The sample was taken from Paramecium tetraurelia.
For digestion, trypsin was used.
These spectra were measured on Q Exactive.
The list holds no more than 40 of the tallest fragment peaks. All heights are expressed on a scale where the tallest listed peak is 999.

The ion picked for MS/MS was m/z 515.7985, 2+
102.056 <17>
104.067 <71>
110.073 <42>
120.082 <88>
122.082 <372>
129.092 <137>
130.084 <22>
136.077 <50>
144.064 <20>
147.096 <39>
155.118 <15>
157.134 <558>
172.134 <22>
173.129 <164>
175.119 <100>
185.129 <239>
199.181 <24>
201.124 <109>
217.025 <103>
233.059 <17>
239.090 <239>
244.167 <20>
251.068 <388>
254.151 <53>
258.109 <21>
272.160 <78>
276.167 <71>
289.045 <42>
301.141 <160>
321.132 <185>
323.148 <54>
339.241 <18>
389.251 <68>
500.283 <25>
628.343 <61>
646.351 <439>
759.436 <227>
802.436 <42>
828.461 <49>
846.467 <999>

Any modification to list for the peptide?
No modifications to list.

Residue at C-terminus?
Arginine, symbol R.

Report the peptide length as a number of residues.
9 residues long.

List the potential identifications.
ALSLEQLTR, probability 0.99

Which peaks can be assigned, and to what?
m/z 102.056: imm(E)
m/z 157.134: a2+
m/z 173.129: int LS-CO
m/z 175.119: y1+
m/z 185.129: b2+
m/z 201.124: int LS
m/z 244.167: a3+
m/z 254.151: b3-H2O+
m/z 258.109: int EQ
m/z 272.160: b3+
m/z 276.167: y2+
m/z 389.251: y3+
m/z 500.283: y4-NH3+
m/z 628.343: y5-H2O+
m/z 646.351: y5+
m/z 759.436: y6+
m/z 828.461: y7-H2O+
m/z 846.467: y7+

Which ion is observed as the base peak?
The ion observed at m/z 846.467 is y7+. It represents the last 7 residues (SLEQLTR), charge 1+.

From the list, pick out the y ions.
y1, y2, y3, y5, y6 and y7.

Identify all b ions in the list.
b2 and b3.